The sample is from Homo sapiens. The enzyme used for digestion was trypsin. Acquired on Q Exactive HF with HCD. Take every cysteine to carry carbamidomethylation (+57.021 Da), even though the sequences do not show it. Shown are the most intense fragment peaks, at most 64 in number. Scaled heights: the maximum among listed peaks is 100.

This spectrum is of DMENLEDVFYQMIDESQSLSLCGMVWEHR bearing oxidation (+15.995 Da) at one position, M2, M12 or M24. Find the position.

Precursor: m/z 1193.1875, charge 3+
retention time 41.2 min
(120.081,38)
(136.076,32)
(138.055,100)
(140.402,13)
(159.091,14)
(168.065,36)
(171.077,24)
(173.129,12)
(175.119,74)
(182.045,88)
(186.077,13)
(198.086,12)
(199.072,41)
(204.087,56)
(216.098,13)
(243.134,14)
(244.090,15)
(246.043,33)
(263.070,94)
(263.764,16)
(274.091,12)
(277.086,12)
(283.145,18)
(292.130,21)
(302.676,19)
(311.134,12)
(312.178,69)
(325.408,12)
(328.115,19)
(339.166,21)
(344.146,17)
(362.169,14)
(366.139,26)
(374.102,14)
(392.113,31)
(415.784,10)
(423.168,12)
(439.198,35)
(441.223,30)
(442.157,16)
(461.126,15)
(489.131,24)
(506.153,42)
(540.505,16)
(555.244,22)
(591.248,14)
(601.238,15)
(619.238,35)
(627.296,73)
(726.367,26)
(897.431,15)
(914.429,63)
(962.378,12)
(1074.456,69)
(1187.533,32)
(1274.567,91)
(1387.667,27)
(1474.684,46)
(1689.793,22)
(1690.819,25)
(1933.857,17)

DM(ox)ENLEDVFYQMIDESQSLSLCGMVWEHR, with M2 as the site. Fits M2, not M12: b2 at 263.070, b4 at 506.153 and b5 at 619.238. The evidence from b2 at 263.070, y8 at 1074.456 and y10 at 1274.567 fits M2 and not M24.

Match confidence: 99%
Fragment ions: 263.070 (b2), 1274.567 (y10), 175.119 (y1), 627.296 (y4), 1074.456 (y8), 312.178 (y2), 914.429 (y7), 1474.684 (y12), 506.153 (b4), 199.072 (b2-CH4SO), 120.081 (F immonium), 439.198 (int FYQ), 619.238 (b5), 136.076 (Y immonium), 1187.533 (y9), 392.113 (b3), 441.223 (y3), 1387.667 (y11), 726.367 (y5), 489.131 (b4-NH3), 555.244 (b5-CH4SO), 1689.793 (y14), 292.130 (int YQ), 328.115 (b3-CH4SO), 344.146 (int EDV), 1933.857 (y16), 442.157 (b4-CH4SO), 601.238 (b5-H2O), 362.169 (int DVF), 243.134 (int LE), 159.091 (W immonium), 374.102 (b3-H2O), 591.248 (a5), 216.098 (int SQ), 423.168 (int YQM), 277.086 (int M(ox)E), 962.378 (b8), 198.086 (int SQ-H2O)